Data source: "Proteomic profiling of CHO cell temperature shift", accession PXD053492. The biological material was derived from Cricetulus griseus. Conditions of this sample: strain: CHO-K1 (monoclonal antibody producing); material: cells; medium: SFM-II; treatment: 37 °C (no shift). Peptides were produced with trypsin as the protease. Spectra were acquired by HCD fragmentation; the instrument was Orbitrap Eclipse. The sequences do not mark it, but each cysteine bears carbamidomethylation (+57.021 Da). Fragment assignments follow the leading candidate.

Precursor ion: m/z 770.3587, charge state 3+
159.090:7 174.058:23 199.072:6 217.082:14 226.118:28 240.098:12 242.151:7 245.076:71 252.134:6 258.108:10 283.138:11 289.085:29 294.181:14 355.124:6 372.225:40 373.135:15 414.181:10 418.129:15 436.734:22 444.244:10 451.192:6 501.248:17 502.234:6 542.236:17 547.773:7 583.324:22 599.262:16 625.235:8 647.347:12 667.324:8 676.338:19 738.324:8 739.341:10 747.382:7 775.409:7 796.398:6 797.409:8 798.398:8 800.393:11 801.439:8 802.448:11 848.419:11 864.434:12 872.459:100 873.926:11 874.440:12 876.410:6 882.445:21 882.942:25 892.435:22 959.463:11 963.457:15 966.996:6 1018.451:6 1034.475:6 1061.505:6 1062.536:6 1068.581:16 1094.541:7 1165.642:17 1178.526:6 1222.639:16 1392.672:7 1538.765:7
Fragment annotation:
372.225 y3+ +PQK
647.347 y5+ +FQ
775.409 y6+ +Q
872.459 y7+ +P
436.734 y7++
1068.581 y9+ +PV
1165.642 y10+ +P
583.324 y10++
1222.639 y11+ +G
1538.765 y14+ +GMQ
882.445 y16++ +PQ
174.058 b1+ +[+42.0106]-M
289.085 b2+ +D
418.129 b3+ +E
873.926 y16-NH3++
625.235 b5-H2O+
252.134 int. GPP
283.138 int. PQG
294.181 int. PPV
355.124 int. DEQ-H2O
373.135 int. DEQ
414.181 int. PQGM
501.248 int. PQFQ
542.236 int. PQGMQ
599.262 int. PQGMQG
882.942 y16++ 13C
ID: [+42.0106]-MDEQPQGMQGPPVPQFQPQK 99%
Modified residues: acetylation on the N-terminus
Calculated mass: 2308.0616 Da
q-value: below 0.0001
Protein match: NEK6-subfamily protein kinase (Nek7, A0A9J7G443)
Residues: 1-20
Protein's organism: Cricetulus griseus
Neutral mass: 2308.054 Da
Order taken from the database: P5-Q6, G7-Q9, P12-V13, F16-Q17, P18-K20